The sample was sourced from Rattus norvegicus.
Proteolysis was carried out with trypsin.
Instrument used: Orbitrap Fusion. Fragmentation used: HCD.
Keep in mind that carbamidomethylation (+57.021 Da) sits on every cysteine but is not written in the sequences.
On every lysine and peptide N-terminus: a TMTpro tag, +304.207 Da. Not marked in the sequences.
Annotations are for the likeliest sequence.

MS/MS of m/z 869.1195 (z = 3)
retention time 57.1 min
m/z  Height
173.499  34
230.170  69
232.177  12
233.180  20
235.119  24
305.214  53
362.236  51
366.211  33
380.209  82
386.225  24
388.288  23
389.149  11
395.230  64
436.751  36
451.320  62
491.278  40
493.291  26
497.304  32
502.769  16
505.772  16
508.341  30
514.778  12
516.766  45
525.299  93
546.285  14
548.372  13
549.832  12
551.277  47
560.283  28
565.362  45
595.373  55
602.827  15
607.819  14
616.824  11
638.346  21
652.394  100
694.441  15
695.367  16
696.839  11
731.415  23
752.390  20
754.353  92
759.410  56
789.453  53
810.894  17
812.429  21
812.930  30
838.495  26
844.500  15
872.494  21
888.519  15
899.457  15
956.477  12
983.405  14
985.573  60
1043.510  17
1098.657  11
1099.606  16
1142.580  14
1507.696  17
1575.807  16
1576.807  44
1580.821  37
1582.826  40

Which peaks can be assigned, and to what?
652.394 (y3) | 525.299 (b2) | 754.353 (b10 2+) | 380.209 (b4 2+) | 395.230 (y4 2+) | 451.320 (y1) | 985.573 (y6) | 759.410 (b4) | 305.214 (cleaved tag) | 789.453 (y4) | 362.236 (b1) | 551.277 (b7-H2O 2+) | 565.362 (y2) | 516.766 (b6 2+) | 436.751 (b5 2+) | 497.304 (a2) | 560.283 (b7 2+) | 493.291 (y6 2+) | 235.119 (int(PH)) | 386.225 (y4-H2O 2+) | 731.415 (a4) | 872.494 (b5) | 810.894 (b11 2+) | 1507.696 (b10) | 888.519 (y5) | 844.500 (a5) | 607.819 (b8-H2O 2+) | 549.832 (y7 2+) | 1098.657 (y7) | 696.839 (b9 2+) | 389.149 (int(ICD)) | 616.824 (b8 2+)

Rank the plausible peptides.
{"GYPHLCSICDLPVHSNK": 0.99}

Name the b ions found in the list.
b1, b2, b4, b5, b6, b7, b8, b9, b10 and b11.